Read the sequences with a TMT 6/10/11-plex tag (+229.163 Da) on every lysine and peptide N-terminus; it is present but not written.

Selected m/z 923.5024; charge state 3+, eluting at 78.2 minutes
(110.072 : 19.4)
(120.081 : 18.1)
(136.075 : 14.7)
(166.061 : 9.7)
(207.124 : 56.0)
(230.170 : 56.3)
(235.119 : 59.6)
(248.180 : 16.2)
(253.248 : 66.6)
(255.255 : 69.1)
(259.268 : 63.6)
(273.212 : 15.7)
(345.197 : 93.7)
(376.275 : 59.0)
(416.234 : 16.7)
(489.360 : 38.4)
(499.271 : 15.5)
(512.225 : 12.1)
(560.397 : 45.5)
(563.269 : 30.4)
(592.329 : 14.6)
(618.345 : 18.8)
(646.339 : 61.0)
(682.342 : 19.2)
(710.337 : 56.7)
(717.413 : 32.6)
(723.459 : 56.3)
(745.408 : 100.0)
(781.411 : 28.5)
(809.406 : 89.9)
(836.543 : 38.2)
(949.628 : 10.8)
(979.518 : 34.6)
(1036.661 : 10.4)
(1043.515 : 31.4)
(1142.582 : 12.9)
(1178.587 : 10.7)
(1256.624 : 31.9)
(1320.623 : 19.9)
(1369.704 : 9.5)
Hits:
  N(deam)AM(ox)FVPHYNLNANSIIYALK (confidence 0.99)
Chemical formula: C122[13C]8H200N28[15N]2O34S
Precursor mass error: +2.9 ppm
Intensity explained: 78%
Bonds covered: 14 of 19
Precursor neutral mass: 2767.485 Da
Matched peaks: 376.275 y1; 489.360 y2; 560.397 y3; 723.459 y4; 836.543 y5; 949.628 y6; 1036.661 y7; 345.197 b1; 416.234 b2; 563.269 b3; 710.337 b4; 809.406 b5; 1043.515 b7; 1320.623 b9; 499.271 b3-CH4SO; 646.339 b4-CH4SO; 745.408 b5-CH4SO; 979.518 b7-CH4SO; 1142.582 b8-CH4SO; 1256.624 b9-CH4SO; 1369.704 b10-CH4SO; 682.342 a4; 781.411 a5; 207.124 int. PH-CO; 235.119 int. PH; 512.225 int. PHYN; 110.072 imm. H; 120.081 imm. F; 136.075 imm. Y; 230.170 intact tag

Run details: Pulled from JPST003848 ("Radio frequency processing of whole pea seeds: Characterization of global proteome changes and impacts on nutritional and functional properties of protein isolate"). In terms of species, the sample is from Lathyrus oleraceus subsp. oleraceus. The sample: material: seed protein isolate. Proteins were subjected to digestion with trypsin. Instrument of acquisition: Q Exactive.